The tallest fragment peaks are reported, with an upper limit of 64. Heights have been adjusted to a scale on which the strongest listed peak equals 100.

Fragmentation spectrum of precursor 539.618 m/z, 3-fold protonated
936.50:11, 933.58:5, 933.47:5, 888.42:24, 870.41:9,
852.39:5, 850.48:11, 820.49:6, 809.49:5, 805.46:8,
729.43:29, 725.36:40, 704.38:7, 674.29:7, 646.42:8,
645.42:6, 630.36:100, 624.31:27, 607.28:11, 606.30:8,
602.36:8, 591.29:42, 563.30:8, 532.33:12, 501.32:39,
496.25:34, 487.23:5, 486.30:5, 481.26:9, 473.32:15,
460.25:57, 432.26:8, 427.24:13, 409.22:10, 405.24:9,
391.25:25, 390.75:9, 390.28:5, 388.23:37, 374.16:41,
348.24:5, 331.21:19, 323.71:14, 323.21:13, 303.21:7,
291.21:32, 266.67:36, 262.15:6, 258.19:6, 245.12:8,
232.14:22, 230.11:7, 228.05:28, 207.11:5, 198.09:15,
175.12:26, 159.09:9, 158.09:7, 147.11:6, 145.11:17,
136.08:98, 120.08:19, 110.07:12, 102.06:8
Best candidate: [iTRAQ4plex]-SVGLEVYTQSFSR 99%
Chemical formula: C69[13C]3H113N18[15N]O23; Monoisotopic mass: 1615.8328 Da; Matched intensity: 55%; Bonds covered: 12 of 12; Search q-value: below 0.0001; Protein match: GPI-anchor transamidase component GPAA1 (Gpaa1, Q9WTK3); Location: 98-110; Protein's organism: Mus musculus; Order taken from the database: none
Peak labels:
936.50:11 <?>, 933.58:5 <?>, 933.47:5 <?>, 888.42:24 <y7>, 870.41:9 <y7-H2O>,
852.39:5 <?>, 850.48:11 <?>, 820.49:6 <?>, 809.49:5 <?>, 805.46:8 <?>,
729.43:29 <b6>, 725.36:40 <y6>, 704.38:7 <?>, 674.29:7 <?>, 646.42:8 <?>,
645.42:6 <?>, 630.36:100 <b5>, 624.31:27 <y5>, 607.28:11 <y5-NH3>, 606.30:8 <y5-H2O>,
602.36:8 <a5>, 591.29:42 <?>, 563.30:8 <?>, 532.33:12 <?>, 501.32:39 <b4>,
496.25:34 <y4>, 487.23:5 <?>, 486.30:5 <?>, 481.26:9 <?>, 473.32:15 <a4>,
460.25:57 <?>, 432.26:8 <?>, 427.24:13 <?>, 409.22:10 <y3>, 405.24:9 <?>,
391.25:25 <?>, 390.75:9 <?>, 390.28:5 <?>, 388.23:37 <b3>, 374.16:41 <?>,
348.24:5 <?>, 331.21:19 <b2>, 323.71:14 <?>, 323.21:13 <?>, 303.21:7 <a2>,
291.21:32 <?>, 266.67:36 <?>, 262.15:6 <y2>, 258.19:6 <?>, 245.12:8 <y2-NH3>,
232.14:22 <b1>, 230.11:7 <TQ internal>, 228.05:28 <?>, 207.11:5 <?>, 198.09:15 <?>,
175.12:26 <y1>, 159.09:9 <?>, 158.09:7 <y1-NH3>, 147.11:6 <?>, 145.11:17 <tag ion>,
136.08:98 <immonium Y>, 120.08:19 <immonium F>, 110.07:12 <?>, 102.06:8 <immonium E>

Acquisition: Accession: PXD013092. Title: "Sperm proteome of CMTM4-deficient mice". Organism(s): Mus musculus. Recorded for this sample: material: sperm; itraq mix: Cmtm4 knockout and wild type. The peptides result from digestion with trypsin. Instrument | Q Exactive.